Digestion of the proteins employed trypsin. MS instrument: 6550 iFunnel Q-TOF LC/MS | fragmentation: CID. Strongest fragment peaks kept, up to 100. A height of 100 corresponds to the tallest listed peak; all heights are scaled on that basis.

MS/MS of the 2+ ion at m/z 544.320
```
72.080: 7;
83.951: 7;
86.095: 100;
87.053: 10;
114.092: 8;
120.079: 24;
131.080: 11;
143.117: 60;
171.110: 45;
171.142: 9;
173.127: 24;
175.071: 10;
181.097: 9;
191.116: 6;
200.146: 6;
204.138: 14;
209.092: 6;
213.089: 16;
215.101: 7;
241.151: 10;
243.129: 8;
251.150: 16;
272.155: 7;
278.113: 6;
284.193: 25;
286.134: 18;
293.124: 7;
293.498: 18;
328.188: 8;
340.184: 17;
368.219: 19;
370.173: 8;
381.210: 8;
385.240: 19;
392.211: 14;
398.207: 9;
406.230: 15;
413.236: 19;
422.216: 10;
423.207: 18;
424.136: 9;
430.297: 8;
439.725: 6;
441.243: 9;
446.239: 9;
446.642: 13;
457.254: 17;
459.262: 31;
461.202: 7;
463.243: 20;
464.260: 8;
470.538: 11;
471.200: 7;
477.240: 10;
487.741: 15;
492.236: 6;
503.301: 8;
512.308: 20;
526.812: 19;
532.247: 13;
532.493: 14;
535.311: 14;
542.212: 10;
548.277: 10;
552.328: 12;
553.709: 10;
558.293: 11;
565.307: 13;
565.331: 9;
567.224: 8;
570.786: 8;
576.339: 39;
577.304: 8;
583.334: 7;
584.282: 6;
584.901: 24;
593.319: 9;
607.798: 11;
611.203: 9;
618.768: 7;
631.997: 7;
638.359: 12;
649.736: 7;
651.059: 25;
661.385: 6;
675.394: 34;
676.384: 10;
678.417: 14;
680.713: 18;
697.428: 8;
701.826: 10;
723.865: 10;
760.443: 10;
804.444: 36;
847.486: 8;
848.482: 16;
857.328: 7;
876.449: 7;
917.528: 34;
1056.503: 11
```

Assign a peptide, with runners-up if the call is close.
{"GILEVIASTGK": 0.99}

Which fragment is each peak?
* 72.080 = immonium V
* 86.095 = immonium L/I
* 143.117 = a2
* 171.110 = b2
* 204.138 = y2
* 284.193 = b3
* 385.240 = a4
* 392.211 = y4
* 413.236 = b4
* 459.262 = y9^2+
* 463.243 = y5
* 512.308 = b5
* 535.311 = prec-H2O^2+
* 576.339 = y6
* 675.394 = y7
* 678.417 = b7-H2O
* 804.444 = y8
* 917.528 = y9

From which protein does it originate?
Serine/threonine-protein phosphatase 4 regulatory subunit 2 (L484_019701, W9QDF0, Morus notabilis), residues 50 to 60.